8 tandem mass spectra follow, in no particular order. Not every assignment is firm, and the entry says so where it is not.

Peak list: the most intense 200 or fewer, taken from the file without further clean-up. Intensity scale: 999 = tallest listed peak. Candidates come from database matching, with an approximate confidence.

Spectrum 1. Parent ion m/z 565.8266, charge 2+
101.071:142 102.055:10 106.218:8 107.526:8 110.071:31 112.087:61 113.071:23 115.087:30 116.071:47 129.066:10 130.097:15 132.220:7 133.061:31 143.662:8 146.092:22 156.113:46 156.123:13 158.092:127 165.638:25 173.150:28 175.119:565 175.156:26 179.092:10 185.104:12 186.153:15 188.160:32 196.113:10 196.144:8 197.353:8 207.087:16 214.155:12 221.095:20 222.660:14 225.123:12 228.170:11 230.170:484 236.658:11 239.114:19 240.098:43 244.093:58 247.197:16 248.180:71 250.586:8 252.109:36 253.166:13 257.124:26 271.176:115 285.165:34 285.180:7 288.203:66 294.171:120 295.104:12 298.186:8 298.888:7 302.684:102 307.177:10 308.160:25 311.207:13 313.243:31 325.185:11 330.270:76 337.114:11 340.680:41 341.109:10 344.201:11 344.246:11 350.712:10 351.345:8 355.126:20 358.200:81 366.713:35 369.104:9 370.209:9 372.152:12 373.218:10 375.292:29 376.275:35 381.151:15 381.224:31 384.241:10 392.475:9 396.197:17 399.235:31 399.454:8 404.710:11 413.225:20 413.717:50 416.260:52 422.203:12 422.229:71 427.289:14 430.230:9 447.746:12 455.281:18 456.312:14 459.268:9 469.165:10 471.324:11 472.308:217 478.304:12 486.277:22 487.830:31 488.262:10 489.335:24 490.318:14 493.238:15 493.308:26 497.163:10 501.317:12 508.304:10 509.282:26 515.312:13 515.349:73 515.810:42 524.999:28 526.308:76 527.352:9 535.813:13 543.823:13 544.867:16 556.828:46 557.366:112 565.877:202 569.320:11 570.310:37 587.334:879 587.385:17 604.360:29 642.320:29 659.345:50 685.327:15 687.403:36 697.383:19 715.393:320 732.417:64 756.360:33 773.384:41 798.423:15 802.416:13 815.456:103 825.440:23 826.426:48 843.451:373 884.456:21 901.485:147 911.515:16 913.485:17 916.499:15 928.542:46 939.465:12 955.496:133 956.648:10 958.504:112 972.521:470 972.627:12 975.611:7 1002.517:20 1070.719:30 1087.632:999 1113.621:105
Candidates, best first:
#1 (tmt)-KNDQQIR - 75%
#2 K(tmt)NDQQIR - 10%
The fragments leave the site open.
Peak identities (top candidate):
* 101.071 = Imm-Q
* 112.087 = Imm-R-NH3
* 158.092 = y1-NH3+
* 175.119 = y1+
* 230.170 = cleaved tag
* 244.093 = int DQ
* 257.124 = int QQ
* 271.176 = y2-NH3+
* 288.203 = y2+
* 330.270 = a1+
* 358.200 = b4++
* 370.209 = int QQI
* 372.152 = int DQQ
* 399.235 = y3-NH3+
* 413.225 = b5-H2O++
* 413.717 = b5-NH3++
* 416.260 = y3+
* 422.229 = b5++
* 455.281 = b2-NH3+
* 472.308 = b2+
* 526.308 = y4-H2O+
* 556.828 = precursor-H2O++
* 569.320 = b3-H2O+
* 570.310 = b3-NH3+
* 587.334 = b3+
* 642.320 = y5-NH3+
* 659.345 = y5+
* 687.403 = a4+
* 697.383 = b4-H2O+
* 715.393 = b4+
* 756.360 = y6-NH3+
* 773.384 = y6+
* 815.456 = a5+
* 825.440 = b5-H2O+
* 826.426 = b5-NH3+
* 843.451 = b5+

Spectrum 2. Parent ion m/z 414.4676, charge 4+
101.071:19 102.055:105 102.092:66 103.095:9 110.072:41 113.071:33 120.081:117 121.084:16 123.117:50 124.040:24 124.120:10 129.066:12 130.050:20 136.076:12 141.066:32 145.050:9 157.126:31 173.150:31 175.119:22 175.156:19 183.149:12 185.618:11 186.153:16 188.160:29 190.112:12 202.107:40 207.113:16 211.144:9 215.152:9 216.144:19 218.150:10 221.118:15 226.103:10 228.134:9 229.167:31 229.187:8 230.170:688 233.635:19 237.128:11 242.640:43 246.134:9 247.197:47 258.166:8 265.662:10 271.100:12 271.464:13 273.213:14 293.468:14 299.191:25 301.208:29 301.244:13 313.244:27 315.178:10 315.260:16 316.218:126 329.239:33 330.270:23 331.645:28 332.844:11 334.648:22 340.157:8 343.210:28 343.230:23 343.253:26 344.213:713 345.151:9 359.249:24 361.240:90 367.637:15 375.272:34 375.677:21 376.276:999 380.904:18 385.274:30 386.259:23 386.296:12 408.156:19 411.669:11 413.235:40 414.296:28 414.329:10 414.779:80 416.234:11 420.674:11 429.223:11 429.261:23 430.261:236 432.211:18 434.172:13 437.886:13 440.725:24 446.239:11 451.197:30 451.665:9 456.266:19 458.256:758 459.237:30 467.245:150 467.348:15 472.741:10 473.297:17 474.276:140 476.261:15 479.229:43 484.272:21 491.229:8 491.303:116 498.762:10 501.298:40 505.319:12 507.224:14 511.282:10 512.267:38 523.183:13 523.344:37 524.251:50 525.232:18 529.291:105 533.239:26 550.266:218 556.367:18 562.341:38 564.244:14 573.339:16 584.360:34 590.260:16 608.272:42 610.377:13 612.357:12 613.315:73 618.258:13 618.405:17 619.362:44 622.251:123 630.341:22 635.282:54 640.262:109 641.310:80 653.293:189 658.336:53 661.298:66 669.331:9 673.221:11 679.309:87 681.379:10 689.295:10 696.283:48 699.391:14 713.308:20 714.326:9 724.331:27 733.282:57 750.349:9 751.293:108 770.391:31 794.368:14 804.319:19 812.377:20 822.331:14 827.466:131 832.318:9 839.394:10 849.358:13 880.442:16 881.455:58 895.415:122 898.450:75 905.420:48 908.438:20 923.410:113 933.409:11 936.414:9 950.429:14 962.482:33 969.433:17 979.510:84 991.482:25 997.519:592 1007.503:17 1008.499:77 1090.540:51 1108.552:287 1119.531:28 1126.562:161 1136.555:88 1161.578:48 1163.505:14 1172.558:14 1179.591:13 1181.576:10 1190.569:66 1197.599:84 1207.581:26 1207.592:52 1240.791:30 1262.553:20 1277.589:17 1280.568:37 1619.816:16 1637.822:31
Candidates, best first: unassigned

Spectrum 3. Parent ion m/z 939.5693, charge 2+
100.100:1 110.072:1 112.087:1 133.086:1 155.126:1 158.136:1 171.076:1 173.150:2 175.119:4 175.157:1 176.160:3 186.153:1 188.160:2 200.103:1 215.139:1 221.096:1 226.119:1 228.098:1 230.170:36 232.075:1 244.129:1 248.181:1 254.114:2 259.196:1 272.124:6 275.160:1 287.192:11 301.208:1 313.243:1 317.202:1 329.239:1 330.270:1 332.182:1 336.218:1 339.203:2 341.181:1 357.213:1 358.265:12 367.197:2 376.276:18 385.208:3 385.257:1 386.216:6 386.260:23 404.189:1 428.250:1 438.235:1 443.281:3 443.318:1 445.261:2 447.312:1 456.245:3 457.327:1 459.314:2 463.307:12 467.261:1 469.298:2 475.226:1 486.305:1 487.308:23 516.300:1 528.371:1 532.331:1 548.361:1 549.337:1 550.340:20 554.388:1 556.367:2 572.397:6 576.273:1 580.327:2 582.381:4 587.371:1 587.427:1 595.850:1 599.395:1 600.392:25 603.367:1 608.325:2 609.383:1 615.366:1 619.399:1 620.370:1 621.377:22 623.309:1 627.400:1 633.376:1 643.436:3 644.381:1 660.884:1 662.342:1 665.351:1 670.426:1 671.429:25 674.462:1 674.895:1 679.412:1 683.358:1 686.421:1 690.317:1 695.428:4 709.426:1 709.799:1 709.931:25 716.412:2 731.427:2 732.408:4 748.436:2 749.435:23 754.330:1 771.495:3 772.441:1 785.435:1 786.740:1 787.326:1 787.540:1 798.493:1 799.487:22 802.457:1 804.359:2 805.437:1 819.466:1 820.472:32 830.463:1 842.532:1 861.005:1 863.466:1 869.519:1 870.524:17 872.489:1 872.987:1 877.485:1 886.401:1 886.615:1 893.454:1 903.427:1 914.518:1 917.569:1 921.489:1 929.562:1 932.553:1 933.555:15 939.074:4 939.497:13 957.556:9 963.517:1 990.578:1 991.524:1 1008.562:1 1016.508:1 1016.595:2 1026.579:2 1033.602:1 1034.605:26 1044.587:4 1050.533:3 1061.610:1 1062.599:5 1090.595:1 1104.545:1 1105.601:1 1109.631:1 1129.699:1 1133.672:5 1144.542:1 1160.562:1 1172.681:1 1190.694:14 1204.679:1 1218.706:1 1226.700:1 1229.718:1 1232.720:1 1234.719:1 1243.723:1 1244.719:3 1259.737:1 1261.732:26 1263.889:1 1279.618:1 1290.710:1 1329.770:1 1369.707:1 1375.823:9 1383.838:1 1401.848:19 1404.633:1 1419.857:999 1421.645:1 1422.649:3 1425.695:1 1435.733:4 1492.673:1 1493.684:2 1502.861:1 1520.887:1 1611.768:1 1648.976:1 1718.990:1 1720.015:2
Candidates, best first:
#1 (tmt)-K(tmt)SLVQDEATAK(tmt) picked at isotope +1 - 60%
Peak identities:
* 230.170 = cleaved tag
* 358.265 = y1-H2O+
* 376.276 = y1+
* 447.312 = y2+
* 548.361 = y3+
* 587.427 = b1+
* 619.399 = y4+
* 674.462 = b2+
* 731.427 = y5-NH3+
* 748.436 = y5+
* 749.435 = y5+ isotope
* 787.540 = b3+
* 863.466 = y6+
* 886.615 = b4+
* 939.074 = precursor++
* 991.524 = y7+
* 1090.595 = y8+
* 1129.699 = b6+
* 1290.710 = y10+
* 1329.770 = b8+

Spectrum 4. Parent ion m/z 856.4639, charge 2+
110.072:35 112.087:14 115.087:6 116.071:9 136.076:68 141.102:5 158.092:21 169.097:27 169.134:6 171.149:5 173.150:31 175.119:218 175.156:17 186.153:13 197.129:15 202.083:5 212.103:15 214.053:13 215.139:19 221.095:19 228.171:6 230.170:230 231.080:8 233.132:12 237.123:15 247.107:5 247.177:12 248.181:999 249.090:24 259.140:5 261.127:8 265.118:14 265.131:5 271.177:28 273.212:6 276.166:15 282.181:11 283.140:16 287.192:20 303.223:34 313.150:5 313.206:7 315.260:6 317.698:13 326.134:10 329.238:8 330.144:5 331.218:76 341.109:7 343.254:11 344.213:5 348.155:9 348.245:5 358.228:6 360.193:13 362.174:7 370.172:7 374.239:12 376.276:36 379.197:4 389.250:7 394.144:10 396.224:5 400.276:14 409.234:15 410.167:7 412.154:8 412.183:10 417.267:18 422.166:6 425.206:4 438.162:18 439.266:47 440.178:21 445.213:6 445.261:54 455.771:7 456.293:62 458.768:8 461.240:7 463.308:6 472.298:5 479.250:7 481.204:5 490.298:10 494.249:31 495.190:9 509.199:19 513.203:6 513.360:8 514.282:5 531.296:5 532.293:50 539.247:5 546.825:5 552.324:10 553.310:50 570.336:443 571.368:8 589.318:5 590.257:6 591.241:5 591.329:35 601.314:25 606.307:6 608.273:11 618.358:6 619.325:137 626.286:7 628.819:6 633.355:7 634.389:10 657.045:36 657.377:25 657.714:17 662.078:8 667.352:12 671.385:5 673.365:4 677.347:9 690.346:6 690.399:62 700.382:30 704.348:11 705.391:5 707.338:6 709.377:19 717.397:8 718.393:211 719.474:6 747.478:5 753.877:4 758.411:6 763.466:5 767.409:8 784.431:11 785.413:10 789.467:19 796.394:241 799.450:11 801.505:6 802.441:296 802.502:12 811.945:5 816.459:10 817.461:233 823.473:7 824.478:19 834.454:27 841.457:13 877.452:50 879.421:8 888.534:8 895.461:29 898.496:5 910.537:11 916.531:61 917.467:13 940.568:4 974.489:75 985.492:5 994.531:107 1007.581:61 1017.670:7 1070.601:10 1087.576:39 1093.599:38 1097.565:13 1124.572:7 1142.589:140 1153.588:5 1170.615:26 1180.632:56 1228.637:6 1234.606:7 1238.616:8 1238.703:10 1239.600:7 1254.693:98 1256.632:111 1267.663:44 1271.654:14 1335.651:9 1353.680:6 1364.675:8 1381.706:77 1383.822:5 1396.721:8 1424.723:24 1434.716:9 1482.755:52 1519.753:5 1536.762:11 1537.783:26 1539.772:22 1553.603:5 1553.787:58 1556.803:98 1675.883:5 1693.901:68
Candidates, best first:
#1 (tmt)-TNSSVVVED(-h2o)NPAIR - 85%
Mods: a TMT 6/10/11-plex tag on the N-terminus and dehydration on D9; Error: +1.7 ppm; Matched intensity: 50%; Bonds covered: 13 of 13
Peak identities:
* 112.087 = Imm-R-NH3
* 141.102 = int PA-CO
* 158.092 = y1-NH3+
* 169.097 = int PA
* 175.119 = y1+
* 202.083 = int NS
* 212.103 = int NP
* 230.170 = cleaved tag
* 271.177 = y2-NH3+
* 282.181 = int PAI
* 283.140 = int NPA
* 303.223 = a1+
* 326.134 = int VED(-h2o)
* 331.218 = b1+
* 341.109 = int ED(-h2o)N
* 396.224 = int NPAI
* 417.267 = a2+
* 425.206 = int VVED(-h2o)
* 438.162 = int ED(-h2o)NP
* 439.266 = y4-NH3+
* 440.178 = int VED(-h2o)N
* 445.261 = b2+
* 456.293 = y4+
* 514.282 = b3-H2O+
* 532.293 = b3+
* 553.310 = y5-NH3+
* 570.336 = y5+
* 591.329 = a4+
* 601.314 = b4-H2O+
* 619.325 = b4+
* 667.352 = y6+
* 690.399 = a5+
* 700.382 = b5-H2O+
* 718.393 = b5+
* 789.467 = a6+
* 796.394 = y7+
* 799.450 = b6-H2O+
* 817.461 = b6+
* 877.452 = y8-H2O+
* 888.534 = a7+
* 895.461 = y8+
* 916.531 = b7+
* 994.531 = y9+
* 1093.599 = y10+
* 1124.572 = b9-H2O+
* 1142.589 = b9+
* 1180.632 = y11+
* 1228.637 = a10+
* 1238.616 = b10-H2O+
* 1239.600 = b10-NH3+
* 1256.632 = b10+
* 1267.663 = y12+
* 1353.680 = b11+
* 1364.675 = y13-NH3+
* 1381.706 = y13+
* 1396.721 = a12+
* 1424.723 = b12+

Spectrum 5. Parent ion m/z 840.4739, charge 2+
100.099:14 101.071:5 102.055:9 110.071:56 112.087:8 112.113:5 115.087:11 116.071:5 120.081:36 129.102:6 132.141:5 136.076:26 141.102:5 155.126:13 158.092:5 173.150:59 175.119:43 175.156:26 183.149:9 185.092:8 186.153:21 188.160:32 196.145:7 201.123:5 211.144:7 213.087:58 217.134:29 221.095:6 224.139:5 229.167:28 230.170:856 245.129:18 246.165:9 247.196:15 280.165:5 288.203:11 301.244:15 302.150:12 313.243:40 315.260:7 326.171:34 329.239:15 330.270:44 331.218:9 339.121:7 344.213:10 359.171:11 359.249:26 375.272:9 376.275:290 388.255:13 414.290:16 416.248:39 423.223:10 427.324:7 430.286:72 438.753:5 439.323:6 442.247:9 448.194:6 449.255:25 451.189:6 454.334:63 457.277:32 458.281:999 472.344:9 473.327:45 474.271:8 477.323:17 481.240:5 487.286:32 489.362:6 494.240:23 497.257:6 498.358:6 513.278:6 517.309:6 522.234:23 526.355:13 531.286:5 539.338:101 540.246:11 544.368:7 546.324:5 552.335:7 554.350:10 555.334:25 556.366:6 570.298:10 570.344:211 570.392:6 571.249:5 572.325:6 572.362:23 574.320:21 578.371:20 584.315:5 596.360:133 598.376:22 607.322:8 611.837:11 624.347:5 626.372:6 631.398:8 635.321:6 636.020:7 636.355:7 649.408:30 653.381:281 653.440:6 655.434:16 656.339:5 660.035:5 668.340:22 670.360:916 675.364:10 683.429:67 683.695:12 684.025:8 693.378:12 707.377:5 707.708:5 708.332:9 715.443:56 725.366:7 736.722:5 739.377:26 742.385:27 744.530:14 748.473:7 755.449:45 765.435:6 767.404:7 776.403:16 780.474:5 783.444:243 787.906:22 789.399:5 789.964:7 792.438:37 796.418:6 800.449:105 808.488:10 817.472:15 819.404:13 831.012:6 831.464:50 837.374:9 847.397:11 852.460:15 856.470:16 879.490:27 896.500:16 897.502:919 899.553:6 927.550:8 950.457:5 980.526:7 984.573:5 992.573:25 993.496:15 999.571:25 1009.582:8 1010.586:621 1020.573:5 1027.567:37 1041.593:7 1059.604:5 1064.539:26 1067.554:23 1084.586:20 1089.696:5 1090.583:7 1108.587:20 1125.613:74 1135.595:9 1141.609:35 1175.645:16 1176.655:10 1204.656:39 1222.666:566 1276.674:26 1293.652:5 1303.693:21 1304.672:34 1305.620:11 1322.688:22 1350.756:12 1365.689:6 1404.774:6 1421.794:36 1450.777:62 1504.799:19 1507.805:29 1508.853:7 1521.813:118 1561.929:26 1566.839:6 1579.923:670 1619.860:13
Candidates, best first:
#1 (tmt)-K(succ)PDLPFGGYK(tmt) - 90%
Mods: a TMT 6/10/11-plex tag on the N-terminus, succinylation on K1 and a TMT 6/10/11-plex tag on K10; Error: -0.2 ppm; Matched intensity: 68%; Bonds covered: 9 of 9
Peak identities:
* 120.081 = Imm-F
* 136.076 = Imm-Y
* 183.149 = int LP-CO
* 185.092 = int PD-CO
* 211.144 = int LP
* 213.087 = int PD
* 217.134 = int PF-CO
* 230.170 = cleaved tag
* 245.129 = int PF
* 302.150 = int PFG
* 326.171 = int PDL
* 359.171 = int PFGG
* 359.249 = y1-NH3+
* 376.275 = y1+
* 423.223 = int PDLP
* 430.286 = a1+
* 449.255 = y6++
* 458.281 = b1+
* 522.234 = int PFGGY
* 539.338 = y2+
* 555.334 = b2+
* 596.360 = y3+
* 611.837 = y9++
* 636.355 = y4-NH3+
* 653.381 = y4+
* 670.360 = b3+
* 755.449 = a4+
* 765.435 = b4-H2O+
* 783.444 = b4+
* 800.449 = y5+
* 831.464 = precursor-H2O++
* 897.502 = y6+
* 999.571 = a6+
* 1010.586 = y7+
* 1027.567 = b6+
* 1067.554 = b7-NH3+
* 1084.586 = b7+
* 1108.587 = y8-NH3+
* 1125.613 = y8+
* 1141.609 = b8+
* 1204.656 = y9-H2O+
* 1222.666 = y9+
* 1276.674 = a9+
* 1304.672 = b9+

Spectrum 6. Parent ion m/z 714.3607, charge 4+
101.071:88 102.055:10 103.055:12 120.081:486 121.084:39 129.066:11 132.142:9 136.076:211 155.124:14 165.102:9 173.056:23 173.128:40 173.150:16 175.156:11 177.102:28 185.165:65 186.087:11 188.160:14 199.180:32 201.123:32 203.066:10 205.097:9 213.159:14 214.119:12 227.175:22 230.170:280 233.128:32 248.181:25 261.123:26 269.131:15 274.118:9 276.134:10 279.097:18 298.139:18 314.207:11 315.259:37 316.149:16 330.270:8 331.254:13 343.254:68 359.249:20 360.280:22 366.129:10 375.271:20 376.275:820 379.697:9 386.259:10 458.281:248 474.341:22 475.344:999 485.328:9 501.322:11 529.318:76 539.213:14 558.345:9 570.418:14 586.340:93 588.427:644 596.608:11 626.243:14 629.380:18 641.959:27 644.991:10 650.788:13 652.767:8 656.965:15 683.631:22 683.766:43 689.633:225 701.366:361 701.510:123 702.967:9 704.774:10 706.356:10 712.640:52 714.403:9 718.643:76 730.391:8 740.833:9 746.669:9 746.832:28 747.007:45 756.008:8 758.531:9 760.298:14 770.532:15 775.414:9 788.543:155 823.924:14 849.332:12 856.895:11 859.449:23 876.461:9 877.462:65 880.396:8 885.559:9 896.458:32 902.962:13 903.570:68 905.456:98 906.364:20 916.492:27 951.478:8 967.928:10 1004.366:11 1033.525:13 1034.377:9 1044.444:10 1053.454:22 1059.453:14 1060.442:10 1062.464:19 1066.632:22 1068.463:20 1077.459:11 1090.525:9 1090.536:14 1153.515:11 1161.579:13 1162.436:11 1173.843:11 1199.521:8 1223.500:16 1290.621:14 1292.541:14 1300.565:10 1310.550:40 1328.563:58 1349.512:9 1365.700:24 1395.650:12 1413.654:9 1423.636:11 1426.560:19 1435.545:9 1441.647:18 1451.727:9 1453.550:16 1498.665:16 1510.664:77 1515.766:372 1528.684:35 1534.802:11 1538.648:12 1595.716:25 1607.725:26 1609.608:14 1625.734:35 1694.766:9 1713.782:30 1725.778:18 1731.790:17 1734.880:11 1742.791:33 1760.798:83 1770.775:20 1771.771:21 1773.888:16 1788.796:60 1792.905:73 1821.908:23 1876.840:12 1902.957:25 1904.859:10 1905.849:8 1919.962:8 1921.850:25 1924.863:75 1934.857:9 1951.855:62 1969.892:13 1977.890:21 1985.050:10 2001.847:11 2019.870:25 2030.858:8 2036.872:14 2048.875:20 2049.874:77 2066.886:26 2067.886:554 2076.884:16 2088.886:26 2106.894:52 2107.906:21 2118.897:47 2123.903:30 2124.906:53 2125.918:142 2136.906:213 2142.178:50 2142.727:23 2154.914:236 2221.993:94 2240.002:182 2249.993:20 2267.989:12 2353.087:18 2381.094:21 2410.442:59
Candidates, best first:
#1 (tmt)-LDAGDGFQGAEISPYYDSLLVK(tmt) with a calcium ion in place of two protons (+37.947 Da); the site is not settled - 90%
Peak identities:
* 101.071 = Imm-Q
* 120.081 = Imm-F
* 121.084 = Imm-F isotope
* 129.066 = int AG
* 136.076 = Imm-Y
* 173.056 = int GD
* 173.128 = int IS-CO
* 177.102 = int GF-CO
* 185.165 = int LV-CO
* 186.087 = int QG
* 199.180 = int LL-CO
* 201.123 = int IS
* 203.066 = int DS
* 205.097 = int GF
* 213.159 = int LV
* 227.175 = int LL
* 230.170 = cleaved tag
* 233.128 = int PY-CO
* 261.123 = int PY
* 276.134 = int FQ
* 279.097 = int YD
* 298.139 = int DSL-H2O
* 314.207 = int SLL
* 315.259 = a1+
* 316.149 = int DSL
* 343.254 = b1+
* 359.249 = y1-NH3+
* 366.129 = int YDS
* 376.275 = y1+
* 386.259 = y5-NH3++
* 458.281 = b2+
* 475.344 = y2+
* 501.322 = a3+
* 529.318 = b3+
* 539.213 = int PYYD
* 558.345 = a4+
* 570.418 = y3-H2O+
* 586.340 = b4+
* 588.427 = y3+
* 626.243 = int PYYDS
* 701.366 = b5+
* 701.510 = y4+
* 770.532 = y5-H2O+
* 788.543 = y5+
* 877.462 = a7+
* 885.559 = y6-H2O+
* 903.570 = y6+
* 905.456 = b7+
* 1066.632 = y7+
* 1090.536 = b9+
* 1161.579 = b10+
* 1300.565 = a11+
* 1310.550 = b11-H2O+
* 1328.563 = b11+
* 1413.654 = a12+
* 1423.636 = b12-H2O+
* 1441.647 = b12+
* 1510.664 = b13-H2O+
* 1528.684 = b13+
* 1607.725 = b14-H2O+
* 1625.734 = b14+
* 1760.798 = a15+
* 1770.775 = b15-H2O+
* 1771.771 = b15-H2O+ isotope
* 1788.796 = b15+
* 1821.908 = y14+
* 1951.855 = b16+
* 2048.875 = b17-H2O+
* 2049.874 = b17-NH3+
* 2066.886 = b17+
* 2136.906 = b18-NH3+

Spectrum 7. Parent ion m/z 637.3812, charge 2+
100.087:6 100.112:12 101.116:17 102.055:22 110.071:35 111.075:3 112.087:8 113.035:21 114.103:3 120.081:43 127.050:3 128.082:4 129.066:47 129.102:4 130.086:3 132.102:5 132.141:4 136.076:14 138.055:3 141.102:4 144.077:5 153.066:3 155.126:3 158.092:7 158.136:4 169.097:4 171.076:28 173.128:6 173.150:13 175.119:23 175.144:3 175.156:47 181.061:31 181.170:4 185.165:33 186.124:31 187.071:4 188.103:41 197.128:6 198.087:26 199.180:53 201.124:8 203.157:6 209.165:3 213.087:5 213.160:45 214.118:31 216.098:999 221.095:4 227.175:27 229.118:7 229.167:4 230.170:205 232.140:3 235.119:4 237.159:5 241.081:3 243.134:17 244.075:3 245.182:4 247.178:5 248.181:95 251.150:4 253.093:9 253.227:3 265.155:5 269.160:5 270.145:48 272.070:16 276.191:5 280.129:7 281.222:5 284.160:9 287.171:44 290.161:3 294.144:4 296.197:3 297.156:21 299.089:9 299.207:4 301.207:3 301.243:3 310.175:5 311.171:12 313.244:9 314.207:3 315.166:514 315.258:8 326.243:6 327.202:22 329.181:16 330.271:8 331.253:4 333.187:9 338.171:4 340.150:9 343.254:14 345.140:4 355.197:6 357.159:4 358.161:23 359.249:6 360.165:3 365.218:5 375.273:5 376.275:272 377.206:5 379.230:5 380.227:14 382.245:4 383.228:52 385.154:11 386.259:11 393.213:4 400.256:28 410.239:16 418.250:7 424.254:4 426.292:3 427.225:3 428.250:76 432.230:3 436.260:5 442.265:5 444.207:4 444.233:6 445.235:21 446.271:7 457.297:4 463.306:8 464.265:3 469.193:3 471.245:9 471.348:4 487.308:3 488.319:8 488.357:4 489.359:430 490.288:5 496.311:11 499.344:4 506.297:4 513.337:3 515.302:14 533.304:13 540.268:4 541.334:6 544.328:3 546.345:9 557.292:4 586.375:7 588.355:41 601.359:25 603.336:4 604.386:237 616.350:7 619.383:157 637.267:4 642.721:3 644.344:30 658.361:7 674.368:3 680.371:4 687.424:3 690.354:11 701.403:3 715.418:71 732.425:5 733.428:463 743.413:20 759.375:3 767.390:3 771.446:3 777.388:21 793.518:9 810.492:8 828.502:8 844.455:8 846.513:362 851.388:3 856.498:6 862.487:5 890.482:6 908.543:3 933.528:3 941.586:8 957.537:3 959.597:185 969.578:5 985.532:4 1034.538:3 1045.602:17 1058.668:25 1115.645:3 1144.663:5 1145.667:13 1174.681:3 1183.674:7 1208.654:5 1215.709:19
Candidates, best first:
#1 TNVLIEDLK(tmt) - 99%
Mods: a TMT 6/10/11-plex tag on K9; Error: -1.1 ppm; Matched intensity: 73%; Bonds covered: 7 of 8
Peak identities:
* 102.055 = Imm-E
* 185.165 = int VL-CO
* 186.124 = int NV-CO
* 188.103 = a2+
* 198.087 = b2-H2O+
* 199.180 = int LI-CO
* 201.124 = int DL-CO
* 213.160 = int VL
* 214.118 = int NV
* 216.098 = b2+
* 227.175 = int LI
* 229.118 = int DL
* 230.170 = cleaved tag
* 243.134 = int IE
* 287.171 = a3+
* 297.156 = b3-H2O+
* 315.166 = b3+
* 326.243 = int VLI
* 327.202 = int NVL
* 340.150 = int IED-H2O
* 358.161 = int IED
* 359.249 = y1-NH3+
* 376.275 = y1+
* 400.256 = a4+
* 410.239 = b4-H2O+
* 428.250 = b4+
* 471.245 = int LIED
* 471.348 = y2-H2O+
* 489.359 = y2+
* 513.337 = a5+
* 541.334 = b5+
* 586.375 = y3-H2O+
* 604.386 = y3+
* 715.418 = y4-H2O+
* 733.428 = y4+
* 767.390 = b7-H2O+
* 828.502 = y5-H2O+
* 846.513 = y5+
* 941.586 = y6-H2O+
* 959.597 = y6+
* 1058.668 = y7+

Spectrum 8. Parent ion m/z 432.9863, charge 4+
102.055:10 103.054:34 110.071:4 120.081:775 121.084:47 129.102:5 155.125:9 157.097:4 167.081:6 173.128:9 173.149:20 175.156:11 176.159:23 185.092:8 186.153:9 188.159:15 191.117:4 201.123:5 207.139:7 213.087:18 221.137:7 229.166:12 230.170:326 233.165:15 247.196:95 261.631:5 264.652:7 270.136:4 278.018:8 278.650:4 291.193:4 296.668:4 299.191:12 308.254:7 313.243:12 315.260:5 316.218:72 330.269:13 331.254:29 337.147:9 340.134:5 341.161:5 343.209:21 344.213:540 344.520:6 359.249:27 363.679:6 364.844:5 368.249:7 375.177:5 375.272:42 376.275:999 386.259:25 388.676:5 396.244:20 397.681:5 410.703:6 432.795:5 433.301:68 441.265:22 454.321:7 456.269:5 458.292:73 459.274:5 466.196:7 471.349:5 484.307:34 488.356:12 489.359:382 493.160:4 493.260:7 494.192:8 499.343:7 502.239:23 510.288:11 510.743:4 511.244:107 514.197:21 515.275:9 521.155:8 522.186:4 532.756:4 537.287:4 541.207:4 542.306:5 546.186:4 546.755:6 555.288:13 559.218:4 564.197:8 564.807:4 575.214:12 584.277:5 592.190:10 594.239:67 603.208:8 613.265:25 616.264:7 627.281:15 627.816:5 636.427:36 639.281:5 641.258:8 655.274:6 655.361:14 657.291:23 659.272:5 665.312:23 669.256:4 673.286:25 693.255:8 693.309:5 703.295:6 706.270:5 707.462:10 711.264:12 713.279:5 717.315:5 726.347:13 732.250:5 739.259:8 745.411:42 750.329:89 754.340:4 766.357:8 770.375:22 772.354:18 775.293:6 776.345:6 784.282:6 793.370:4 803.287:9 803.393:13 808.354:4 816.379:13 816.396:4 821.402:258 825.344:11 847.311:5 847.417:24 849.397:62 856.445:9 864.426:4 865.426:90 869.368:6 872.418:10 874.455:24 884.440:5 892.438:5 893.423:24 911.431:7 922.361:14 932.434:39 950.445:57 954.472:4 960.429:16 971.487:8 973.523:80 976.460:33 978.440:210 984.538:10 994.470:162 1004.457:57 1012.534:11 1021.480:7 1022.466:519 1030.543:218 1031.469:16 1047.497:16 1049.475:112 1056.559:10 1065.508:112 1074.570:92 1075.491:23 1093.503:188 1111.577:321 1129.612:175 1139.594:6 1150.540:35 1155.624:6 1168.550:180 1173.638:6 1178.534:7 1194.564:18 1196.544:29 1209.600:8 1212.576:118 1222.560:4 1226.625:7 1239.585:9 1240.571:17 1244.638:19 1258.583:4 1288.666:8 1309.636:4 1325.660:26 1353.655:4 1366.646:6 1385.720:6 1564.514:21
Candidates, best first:
#1 (tmt)-NPDVTVEAFLK(tmt) plus a calcium ion in place of two protons (+37.947 Da), site not determined - 90%
Peak identities:
* 120.081 = Imm-F
* 121.084 = Imm-F isotope
* 173.128 = int VT-CO
* 185.092 = int PD-CO
* 201.123 = int VT
* 213.087 = int PD
* 230.170 = cleaved tag
* 316.218 = a1+
* 344.213 = b1+
* 359.249 = y1-NH3+
* 376.275 = y1+
* 441.265 = b2+
* 471.349 = y2-H2O+
* 489.359 = y2+
* 636.427 = y3+
* 655.361 = b4+
* 707.462 = y4+
* 856.445 = y5-H2O+
* 874.455 = y5+
* 973.523 = y6+
* 994.470 = a7+
* 1004.457 = b7-H2O+
* 1022.466 = b7+
* 1056.559 = y7-H2O+
* 1065.508 = a8+
* 1074.570 = y7+
* 1075.491 = b8-H2O+
* 1093.503 = b8+
* 1155.624 = y8-H2O+
* 1173.638 = y8+
* 1212.576 = a9+
* 1222.560 = b9-H2O+
* 1240.571 = b9+
* 1288.666 = y9+
* 1325.660 = a10+
* 1353.655 = b10+
* 1385.720 = y10+

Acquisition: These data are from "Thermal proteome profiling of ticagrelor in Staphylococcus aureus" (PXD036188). Sample origin: Staphylococcus aureus. Cells or lysate treated with ticagrelor doses, heated across a temperature range; soluble protein collected, processed by modified SP3, trypsin-digested, TMT-labelled, analysed by shotgun LC-MS/MS on a Q Exactive Orbitrap. The digestion used trypsin. MS used: Q Exactive.